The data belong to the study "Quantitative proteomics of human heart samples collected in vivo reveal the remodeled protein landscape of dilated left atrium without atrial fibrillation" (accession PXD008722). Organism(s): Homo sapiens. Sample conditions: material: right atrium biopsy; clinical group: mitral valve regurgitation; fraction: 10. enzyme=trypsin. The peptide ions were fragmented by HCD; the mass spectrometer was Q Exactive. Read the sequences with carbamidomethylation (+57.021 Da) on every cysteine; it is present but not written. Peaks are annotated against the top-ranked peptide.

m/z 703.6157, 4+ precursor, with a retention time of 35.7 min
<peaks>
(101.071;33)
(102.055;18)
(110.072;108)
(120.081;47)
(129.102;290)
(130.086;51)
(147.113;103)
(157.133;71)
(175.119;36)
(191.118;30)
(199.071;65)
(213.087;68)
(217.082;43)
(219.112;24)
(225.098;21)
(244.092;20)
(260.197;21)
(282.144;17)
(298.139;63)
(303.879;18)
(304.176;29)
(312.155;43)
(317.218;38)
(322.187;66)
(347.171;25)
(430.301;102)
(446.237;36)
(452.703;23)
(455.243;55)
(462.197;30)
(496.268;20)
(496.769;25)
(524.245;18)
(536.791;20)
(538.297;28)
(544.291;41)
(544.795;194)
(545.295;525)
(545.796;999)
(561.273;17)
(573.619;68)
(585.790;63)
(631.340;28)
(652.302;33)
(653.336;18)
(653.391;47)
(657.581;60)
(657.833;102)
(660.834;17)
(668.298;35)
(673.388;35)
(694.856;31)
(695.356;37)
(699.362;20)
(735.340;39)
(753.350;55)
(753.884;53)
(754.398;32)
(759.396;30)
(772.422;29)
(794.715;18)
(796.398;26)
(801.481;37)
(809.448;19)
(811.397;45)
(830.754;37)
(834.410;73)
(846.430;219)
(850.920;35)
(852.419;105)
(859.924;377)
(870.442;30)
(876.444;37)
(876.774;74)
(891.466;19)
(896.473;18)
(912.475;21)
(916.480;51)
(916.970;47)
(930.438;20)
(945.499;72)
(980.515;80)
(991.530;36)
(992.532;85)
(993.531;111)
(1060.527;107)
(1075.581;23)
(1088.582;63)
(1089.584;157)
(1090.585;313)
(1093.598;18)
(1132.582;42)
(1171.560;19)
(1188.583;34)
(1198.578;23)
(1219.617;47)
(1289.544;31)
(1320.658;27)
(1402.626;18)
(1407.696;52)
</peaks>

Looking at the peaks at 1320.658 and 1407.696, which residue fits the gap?
The two peaks differ by 87.038; this matches serine (S), residue mass 87.032.

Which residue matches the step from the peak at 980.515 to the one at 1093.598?
Gap of 113.083 observed, consistent with residue mass 113.084 for leucine or isoleucine (L/I).

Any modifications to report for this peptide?
None.

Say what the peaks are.
147.11 -> y1 +K, 260.20 -> y2 +I, 317.22 -> y3 +G, 430.30 -> y4 +L, 673.39 -> y6 +QD, 801.48 -> y7 +K, 1132.58 -> y10 +SED, 1219.62 -> y11 +S, 1320.66 -> y12 +T, 660.83 -> y12++, 1407.70 -> y13 +S, 753.88 -> y14++ +V, 811.40 -> y15++ +D, 859.92 -> y16++ +P, 573.62 -> y16+++, 830.75 -> y23+++, 876.44 -> y24+++ +H, 657.58 -> y24++++, 322.19 -> b3 +ALH, 524.25 -> b5 +SD, 652.30 -> b6 +Q, 753.35 -> b7 +T, 852.42 -> b8 +V, 980.52 -> b9 +K, 1093.60 -> b10 +L, 653.34 -> b12++ +PD, 794.72 -> b22+++, 129.10 -> y1-H2O, 130.09 -> y1-NH3, 850.92 -> y16-H2O++, 304.18 -> b3-H2O, 735.34 -> b7-H2O, 834.41 -> b8-H2O, 1075.58 -> b10-H2O, 538.30 -> b10-H2O++, 157.13 -> a2, 699.36 -> precursor-NH3++++, 312.16 -> internal PDV, 101.07 -> immonium Q, 102.06 -> immonium E, 110.07 -> immonium H, 657.83 -> y24++++ M+1, 876.77 -> y24+++ M+1

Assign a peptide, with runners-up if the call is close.
ALHSDQTVKLPDVSTSSEDKQDLGIK [99%]
Another precursor seems to contribute: FAQDVSQDDLIR (2+, m/z 703.85): 175.12 -> y1, 219.11 -> b2, 347.17 -> b3, 462.20 -> b4, 631.34 -> y5, 759.40 -> y6, 846.43 -> y7, 945.50 -> y8, 1060.53 -> y9, 1188.58 -> y10